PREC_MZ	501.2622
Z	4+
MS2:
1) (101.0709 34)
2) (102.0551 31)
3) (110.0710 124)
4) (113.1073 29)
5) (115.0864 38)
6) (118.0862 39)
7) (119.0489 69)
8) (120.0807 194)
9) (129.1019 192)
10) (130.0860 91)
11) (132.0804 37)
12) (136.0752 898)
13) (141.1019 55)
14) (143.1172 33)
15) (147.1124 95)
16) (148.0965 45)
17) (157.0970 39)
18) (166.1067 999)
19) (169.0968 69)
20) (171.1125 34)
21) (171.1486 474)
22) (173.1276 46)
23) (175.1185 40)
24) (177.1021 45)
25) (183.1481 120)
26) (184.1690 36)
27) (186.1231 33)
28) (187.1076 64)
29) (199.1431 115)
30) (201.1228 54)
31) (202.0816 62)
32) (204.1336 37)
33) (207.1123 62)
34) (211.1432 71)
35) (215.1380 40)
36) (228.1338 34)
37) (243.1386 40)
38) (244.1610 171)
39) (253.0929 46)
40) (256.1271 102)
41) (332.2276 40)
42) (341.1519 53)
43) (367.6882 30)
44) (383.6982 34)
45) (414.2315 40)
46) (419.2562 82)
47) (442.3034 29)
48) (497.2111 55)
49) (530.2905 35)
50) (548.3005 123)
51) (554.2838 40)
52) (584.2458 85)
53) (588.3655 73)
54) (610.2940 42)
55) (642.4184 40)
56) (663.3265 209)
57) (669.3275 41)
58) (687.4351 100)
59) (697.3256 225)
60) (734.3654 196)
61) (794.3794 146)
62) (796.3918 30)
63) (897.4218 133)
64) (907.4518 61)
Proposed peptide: VVSPFHDIPLYADESK(+57.02)K
P(correct): 70%
Fragment assignments:
imm E: 102.0551
imm H: 110.0710
imm F: 120.0807
y1-H2O: 129.1019
y1-NH3: 130.0860
imm Y: 136.0752
y1: 147.1124
internal VS-H2O: 169.0968
a2: 171.1486
internal IP-CO: 183.1481
internal VS: 187.1076
b2: 199.1431
internal IP: 211.1432
internal HD: 253.0929
y2: 332.2276
y6 2+: 367.6882
y3: 419.2562
internal PFHD: 497.2111
b5: 530.2905
y4: 548.3005
y9 2+: 554.2838
internal PFHDI: 610.2940
y5: 663.3265
y6: 734.3654
y7: 897.4218

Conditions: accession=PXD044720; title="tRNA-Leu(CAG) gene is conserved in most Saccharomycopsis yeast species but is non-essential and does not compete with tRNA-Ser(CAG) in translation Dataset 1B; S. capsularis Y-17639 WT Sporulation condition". The sample comes from Saccharomycopsis capsularis. Conditions of this sample: strain: Y-17639; genotype: wild type; material: cells; medium: YM agar; time: 24 days; condition: sporulation. The digest was prepared with trypsin. Mass spectrometer: Q Exactive. Charge deconvolution was applied to those fragments whose charge was readable.